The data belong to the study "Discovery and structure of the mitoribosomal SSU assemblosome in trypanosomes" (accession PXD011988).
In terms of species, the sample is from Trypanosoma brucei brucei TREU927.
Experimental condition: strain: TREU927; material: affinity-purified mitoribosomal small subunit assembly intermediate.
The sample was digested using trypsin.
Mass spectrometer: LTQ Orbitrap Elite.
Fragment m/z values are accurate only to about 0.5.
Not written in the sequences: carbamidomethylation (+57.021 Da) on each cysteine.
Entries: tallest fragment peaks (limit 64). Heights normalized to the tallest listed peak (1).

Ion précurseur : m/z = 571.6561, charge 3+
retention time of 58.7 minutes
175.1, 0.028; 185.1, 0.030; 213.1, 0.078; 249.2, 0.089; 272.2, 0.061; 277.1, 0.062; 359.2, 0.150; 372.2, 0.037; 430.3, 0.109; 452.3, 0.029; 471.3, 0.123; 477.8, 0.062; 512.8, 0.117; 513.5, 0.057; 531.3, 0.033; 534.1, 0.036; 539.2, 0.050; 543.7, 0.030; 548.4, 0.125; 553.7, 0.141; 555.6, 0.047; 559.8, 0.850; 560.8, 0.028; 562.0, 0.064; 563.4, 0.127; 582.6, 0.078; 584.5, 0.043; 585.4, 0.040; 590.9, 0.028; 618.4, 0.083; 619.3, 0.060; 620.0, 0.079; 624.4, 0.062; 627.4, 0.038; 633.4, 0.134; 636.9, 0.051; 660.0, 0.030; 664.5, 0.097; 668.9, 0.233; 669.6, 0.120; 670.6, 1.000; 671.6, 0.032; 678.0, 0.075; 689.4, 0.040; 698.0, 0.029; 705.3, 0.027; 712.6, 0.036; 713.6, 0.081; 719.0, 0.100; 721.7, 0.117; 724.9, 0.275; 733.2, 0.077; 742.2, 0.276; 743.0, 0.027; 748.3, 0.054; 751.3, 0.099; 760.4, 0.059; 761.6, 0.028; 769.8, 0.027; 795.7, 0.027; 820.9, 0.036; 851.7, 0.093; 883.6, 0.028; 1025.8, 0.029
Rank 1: IVGTAIIDAVAASTASPR
Conf.: very strong
Formula: C74H129N21O25
Precursor error: -0.2 ppm
Matched intensity: 29%
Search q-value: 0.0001
Protein: Uncharacterized protein (Tb05.28F8.800, Q57W22)
Protein positions: 615-632
Species: Trypanosoma brucei
Measured neutral mass: 1711.946 Da
Interpreted peaks: [(175.1, "y1"), (272.2, "y2"), (359.2, "y3"), (430.3, "y4"), (512.8, "b11 2+"), (531.3, "y5"), (548.4, "b12 2+"), (618.4, "y6"), (633.4, "b14-H2O 2+"), (668.9, "b15-H2O 2+"), (678.0, "b15 2+"), (689.4, "y7"), (713.6, "y15-H2O 2+"), (721.7, "b16 2+"), (742.2, "y16-H2O 2+"), (751.3, "y16 2+"), (760.4, "y8"), (761.6, "y8 iso1")]